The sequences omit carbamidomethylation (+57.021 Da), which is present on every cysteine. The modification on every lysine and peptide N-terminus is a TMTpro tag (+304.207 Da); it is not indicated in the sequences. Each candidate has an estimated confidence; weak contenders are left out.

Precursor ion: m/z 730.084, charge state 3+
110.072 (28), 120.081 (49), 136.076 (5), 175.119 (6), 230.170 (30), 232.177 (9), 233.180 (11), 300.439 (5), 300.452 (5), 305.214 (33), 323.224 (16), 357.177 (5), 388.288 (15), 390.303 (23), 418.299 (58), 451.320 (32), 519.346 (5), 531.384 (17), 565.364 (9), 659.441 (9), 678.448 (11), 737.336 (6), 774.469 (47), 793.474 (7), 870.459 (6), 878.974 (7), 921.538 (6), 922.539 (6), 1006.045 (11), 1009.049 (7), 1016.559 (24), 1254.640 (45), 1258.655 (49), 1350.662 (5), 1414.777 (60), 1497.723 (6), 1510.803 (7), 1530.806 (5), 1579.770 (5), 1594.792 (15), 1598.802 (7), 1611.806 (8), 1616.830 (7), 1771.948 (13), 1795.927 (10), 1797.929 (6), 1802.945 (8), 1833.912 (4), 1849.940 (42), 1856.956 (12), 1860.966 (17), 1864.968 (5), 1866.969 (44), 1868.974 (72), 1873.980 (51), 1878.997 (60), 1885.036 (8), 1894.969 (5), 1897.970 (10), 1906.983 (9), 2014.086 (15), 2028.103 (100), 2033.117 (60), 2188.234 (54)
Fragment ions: y1 +K = 451.320, y2 +N = 565.364, y3 +L = 678.448, y4 +D = 793.474, y9 = 1414.777, b1 +L = 418.299, b2 +L = 531.384, b3 +Q = 659.441, b4 +D = 774.469, b5 +F = 921.538, b10 = 1510.803, a1 = 390.303, p = 2188.234, internal LQD = 357.177, immonium F = 120.081, whole tag = 305.214, b5 M+1 = 922.539
Ranking: {"LLQDFFNGRDLNK": "almost certain, 99%"}
Modified residues: only the fixed ones | Formula: C87[13C]14H160N22[15N]4O27 | Theoretical neutral mass: 2187.2297 Da | Explained intensity: 33% | Cleavages seen: 9 of 12 | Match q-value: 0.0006 | Protein match: Heat shock 70 kDa protein 1A (HSPA1A, P0DMV8) | Residues: 349-361 | Measured neutral mass: 2187.230 Da

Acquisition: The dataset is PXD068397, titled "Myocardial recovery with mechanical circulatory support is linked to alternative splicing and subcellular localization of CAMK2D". Source organism: Homo sapiens. Digestion protease: trypsin. Source instrument: Q Exactive HF-X. Fragment peaks have been charge-reduced to 1+ wherever their charge could be determined.